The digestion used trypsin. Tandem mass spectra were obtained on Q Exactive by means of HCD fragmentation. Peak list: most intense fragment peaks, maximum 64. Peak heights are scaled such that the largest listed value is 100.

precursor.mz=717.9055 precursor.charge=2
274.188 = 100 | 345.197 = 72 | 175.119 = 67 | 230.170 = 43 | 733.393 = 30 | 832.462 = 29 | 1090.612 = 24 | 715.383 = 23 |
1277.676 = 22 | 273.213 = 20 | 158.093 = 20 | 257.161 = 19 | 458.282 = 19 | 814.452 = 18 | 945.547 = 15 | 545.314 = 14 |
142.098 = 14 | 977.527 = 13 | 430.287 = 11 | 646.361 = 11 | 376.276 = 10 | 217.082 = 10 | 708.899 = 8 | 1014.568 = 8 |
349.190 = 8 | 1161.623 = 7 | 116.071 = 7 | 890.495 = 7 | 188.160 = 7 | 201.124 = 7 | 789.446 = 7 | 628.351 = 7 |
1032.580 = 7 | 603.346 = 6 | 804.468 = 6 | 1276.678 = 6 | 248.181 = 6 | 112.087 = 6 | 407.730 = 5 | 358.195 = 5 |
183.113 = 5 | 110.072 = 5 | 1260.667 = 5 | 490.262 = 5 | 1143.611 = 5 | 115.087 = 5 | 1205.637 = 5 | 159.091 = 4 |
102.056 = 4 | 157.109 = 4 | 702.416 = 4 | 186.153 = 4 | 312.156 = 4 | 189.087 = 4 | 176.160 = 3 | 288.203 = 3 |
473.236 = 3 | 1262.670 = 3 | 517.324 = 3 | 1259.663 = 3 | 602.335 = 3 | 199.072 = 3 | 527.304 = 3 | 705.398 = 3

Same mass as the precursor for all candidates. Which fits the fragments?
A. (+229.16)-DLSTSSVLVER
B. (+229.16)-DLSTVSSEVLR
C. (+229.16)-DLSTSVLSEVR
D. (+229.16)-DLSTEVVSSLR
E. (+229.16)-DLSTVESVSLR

Candidate C, (+229.16)-DLSTSVLSEVR.

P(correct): 99%
Labelled peaks: 102.056 -> Imm-E, 112.087 -> Imm-R-NH3, 157.109 -> y1-H2O, 158.093 -> y1-NH3, 175.119 -> y1, 183.113 -> internal LS-H2O, 189.087 -> internal ST, 199.072 -> internal SE-H2O, 201.124 -> internal LS, 217.082 -> internal SE, 230.170 -> tag ion, 257.161 -> y2-NH3, 274.188 -> y2, 345.197 -> b1, 430.287 -> a2, 458.282 -> b2, 473.236 -> y4-NH3, 490.262 -> y4, 517.324 -> a3, 527.304 -> b3-H2O, 545.314 -> b3, 603.346 -> y5, 628.351 -> b4-H2O, 646.361 -> b4, 702.416 -> y6, 705.398 -> a5, 708.899 -> precursor-H2O++, 715.383 -> b5-H2O, 733.393 -> b5, 789.446 -> y7, 804.468 -> a6, 814.452 -> b6-H2O, 832.462 -> b6, 890.495 -> y8, 945.547 -> b7, 977.527 -> y9, 1014.568 -> b8-H2O, 1032.580 -> b8, 1090.612 -> y10, 1143.611 -> b9-H2O, 1161.623 -> b9